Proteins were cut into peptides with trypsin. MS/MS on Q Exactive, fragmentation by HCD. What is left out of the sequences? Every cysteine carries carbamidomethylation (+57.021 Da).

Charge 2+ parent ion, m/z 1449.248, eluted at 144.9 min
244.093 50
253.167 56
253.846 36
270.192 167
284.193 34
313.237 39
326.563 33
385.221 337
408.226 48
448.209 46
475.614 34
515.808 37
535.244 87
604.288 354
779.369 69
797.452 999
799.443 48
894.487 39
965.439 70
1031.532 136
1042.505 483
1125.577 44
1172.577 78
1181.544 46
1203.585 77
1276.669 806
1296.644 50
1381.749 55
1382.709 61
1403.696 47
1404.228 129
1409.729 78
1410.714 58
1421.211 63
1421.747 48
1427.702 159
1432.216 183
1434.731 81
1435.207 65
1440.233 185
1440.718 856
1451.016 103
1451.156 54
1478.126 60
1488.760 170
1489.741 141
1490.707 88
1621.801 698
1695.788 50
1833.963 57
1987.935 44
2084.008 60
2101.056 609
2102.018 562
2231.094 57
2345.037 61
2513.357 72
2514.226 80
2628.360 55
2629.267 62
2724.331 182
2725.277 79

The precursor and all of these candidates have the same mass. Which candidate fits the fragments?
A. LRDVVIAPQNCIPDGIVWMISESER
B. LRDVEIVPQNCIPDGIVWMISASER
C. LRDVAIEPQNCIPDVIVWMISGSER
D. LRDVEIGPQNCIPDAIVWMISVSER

LRDVAIEPQNCIPDVIVWMISGSER, option C. Matched b and y ions by option: 2 for A, 2 for B, 16 for C and 2 for D.

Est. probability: 90%
Assignments: 448.209 [y4], 535.244 [y5 +S], 779.369 [y7 +MI], 965.439 [y8 +W], 1276.669 [y11 +VIV], 1488.760 [y13 +PD], 2101.056 [y18], 270.192 [b2 +LR], 385.221 [b3 +D], 797.452 [b7], 894.487 [b8 +P], 1296.644 [b11 +QNC], 1409.729 [b12 +I], 1621.801 [b14 +PD], 1833.963 [b16 +VI], 1125.577 [b19²⁺ +VWM], 2084.008 [y18-NH3], 1042.505 [y18-NH3²⁺], 253.167 [b2-NH3], 1489.741 [b13-NH3], 1440.233 [p-H2O²⁺], 1440.718 [p-NH3²⁺]